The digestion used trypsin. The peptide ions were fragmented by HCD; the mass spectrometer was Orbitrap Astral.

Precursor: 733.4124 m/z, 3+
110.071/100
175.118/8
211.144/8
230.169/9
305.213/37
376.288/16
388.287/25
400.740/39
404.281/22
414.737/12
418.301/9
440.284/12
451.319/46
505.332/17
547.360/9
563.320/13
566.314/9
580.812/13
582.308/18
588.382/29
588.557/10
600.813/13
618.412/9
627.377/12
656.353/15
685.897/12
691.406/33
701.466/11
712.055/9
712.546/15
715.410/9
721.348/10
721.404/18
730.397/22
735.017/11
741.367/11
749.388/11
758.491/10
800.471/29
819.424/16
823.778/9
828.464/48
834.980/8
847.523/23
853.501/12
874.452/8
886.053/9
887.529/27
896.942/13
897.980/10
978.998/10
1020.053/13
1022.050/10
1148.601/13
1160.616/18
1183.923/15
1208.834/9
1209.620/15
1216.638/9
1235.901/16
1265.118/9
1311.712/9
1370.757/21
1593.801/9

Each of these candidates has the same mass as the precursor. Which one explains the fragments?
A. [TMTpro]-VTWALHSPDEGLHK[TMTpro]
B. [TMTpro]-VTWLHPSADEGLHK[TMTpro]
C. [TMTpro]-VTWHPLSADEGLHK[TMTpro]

Selected: C, [TMTpro]-VTWHPLSADEGLHK[TMTpro].

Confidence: 0.99
Ion assignments: immonium H (110.071), internal PL (211.144), whole tag (305.213), a1 (376.288), b1 (404.281), b4²⁺ (414.737), y1 (451.319), b2 (505.332), b7²⁺ (563.320), y8²⁺ (580.812), y2 (588.382), b9²⁺ (656.353), y10²⁺ (685.897), b3 (691.406), y3 (701.466), b11²⁺ (749.388), y4 (758.491), a4 (800.471), b4 (828.464), b13²⁺ (874.452), y5 (887.529), y13²⁺ (897.980), y8 (1160.616), b9 (1311.712), y10 (1370.757)